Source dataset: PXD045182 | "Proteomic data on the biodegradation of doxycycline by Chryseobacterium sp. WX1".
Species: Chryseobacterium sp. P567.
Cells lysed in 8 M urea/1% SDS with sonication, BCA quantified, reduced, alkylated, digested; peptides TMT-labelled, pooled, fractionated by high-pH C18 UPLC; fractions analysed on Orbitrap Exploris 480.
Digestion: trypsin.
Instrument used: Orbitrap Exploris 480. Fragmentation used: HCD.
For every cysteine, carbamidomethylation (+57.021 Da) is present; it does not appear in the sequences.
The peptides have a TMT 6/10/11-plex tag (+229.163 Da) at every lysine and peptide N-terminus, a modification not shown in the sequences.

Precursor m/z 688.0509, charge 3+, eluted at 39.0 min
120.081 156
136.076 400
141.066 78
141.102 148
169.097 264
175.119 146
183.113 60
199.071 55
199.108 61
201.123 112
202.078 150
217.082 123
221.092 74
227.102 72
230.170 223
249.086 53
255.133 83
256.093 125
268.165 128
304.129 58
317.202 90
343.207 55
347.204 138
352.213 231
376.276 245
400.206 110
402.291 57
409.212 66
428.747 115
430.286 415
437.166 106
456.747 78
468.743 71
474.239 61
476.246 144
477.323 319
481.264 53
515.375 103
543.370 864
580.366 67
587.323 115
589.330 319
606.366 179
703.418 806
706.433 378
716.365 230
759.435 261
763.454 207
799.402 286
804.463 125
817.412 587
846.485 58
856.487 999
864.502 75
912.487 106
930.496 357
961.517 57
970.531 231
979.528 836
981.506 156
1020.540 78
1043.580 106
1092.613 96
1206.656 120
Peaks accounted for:
y1: 175.119
y3: 347.204
y4: 476.246
y5: 589.330
y7: 759.435
y8: 856.487
y8++: 428.747
y9: 970.531
b1: 317.202
b2: 430.286
b3: 543.370
b4: 706.433
b5: 763.454
b6: 864.502
b7: 979.528
b8: 1092.613
b9: 1206.656
b6-H2O: 846.485
b7-H2O: 961.517
a2: 402.291
a3: 515.375
int(PA-CO): 141.102
int(PA): 169.097
int(TD-H2O): 199.071
int(TD): 217.082
int(YG): 221.092
int(PAV): 268.165
int(YGTD): 437.166
Y immonium: 136.076
whole tag: 230.170
Candidates, best first:
1. SLIYGTDLNPAVLETAR	almost certain
Molecular formula: C89[13C]4H153N22[15N]O29 | Monoisotopic mass: 2061.1309 Da | Matched intensity: 57% | Cleavages seen: 14 of 16 | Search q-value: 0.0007 | Protein: Protein-glutamate O-methyltransferase CheR (EU348_20325, A0A411DST2) | Order taken from the database: A11-V12, T15-A16
Probable second peptide in the scan: DELETILSETPETK, charge 3, m/z 688.38; its peaks: y1 376.276, b2 474.239, y2 477.323, b3 587.323, y3 606.366, y4 703.418, b4 716.365, y5 804.463, b5 817.412, b6 930.496, y7 1020.540, b7 1043.580